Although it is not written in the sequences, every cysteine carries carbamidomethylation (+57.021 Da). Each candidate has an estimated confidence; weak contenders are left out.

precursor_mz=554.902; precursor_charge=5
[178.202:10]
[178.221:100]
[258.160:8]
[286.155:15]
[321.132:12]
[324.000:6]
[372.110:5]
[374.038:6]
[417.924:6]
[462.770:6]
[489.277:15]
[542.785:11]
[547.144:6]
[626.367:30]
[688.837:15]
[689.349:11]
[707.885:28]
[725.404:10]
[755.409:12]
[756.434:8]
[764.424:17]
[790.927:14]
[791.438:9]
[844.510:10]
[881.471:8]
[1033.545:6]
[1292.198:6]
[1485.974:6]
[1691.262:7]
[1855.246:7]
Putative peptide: VWIKPGAEQSFLYGNHVLK[+114.0429]SGLGR (prob. 90%)
Modifications: a diglycine remnant of ubiquitin on K19 | Elemental formula: C127H196N36O34 | Source protein: 60S ribosome subunit biogenesis protein NIP7 homolog (NIP7, Q9Y221) | Species: Homo sapiens | Measured neutral mass: 2769.474 Da
Matched peaks: 258.160 -> a2; 286.155 -> b2; 489.277 -> y5; 707.885 -> y12^2+; 755.409 -> y13-H2O^2+; 764.424 -> y13^2+; 844.510 -> y7; 881.471 -> b8

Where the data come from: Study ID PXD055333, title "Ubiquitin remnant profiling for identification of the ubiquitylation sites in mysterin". The sample originates from Homo sapiens. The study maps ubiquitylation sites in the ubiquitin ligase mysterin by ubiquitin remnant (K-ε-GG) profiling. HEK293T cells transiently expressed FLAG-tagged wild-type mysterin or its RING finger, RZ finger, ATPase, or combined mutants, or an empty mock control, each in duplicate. Experimental condition: strain: HEK293T; material: cells; extract: K-ε-GG ubiquitin remnant peptide enrichment. Digest: trypsin. Instrument: Orbitrap Fusion Lumos; fragmentation: HCD.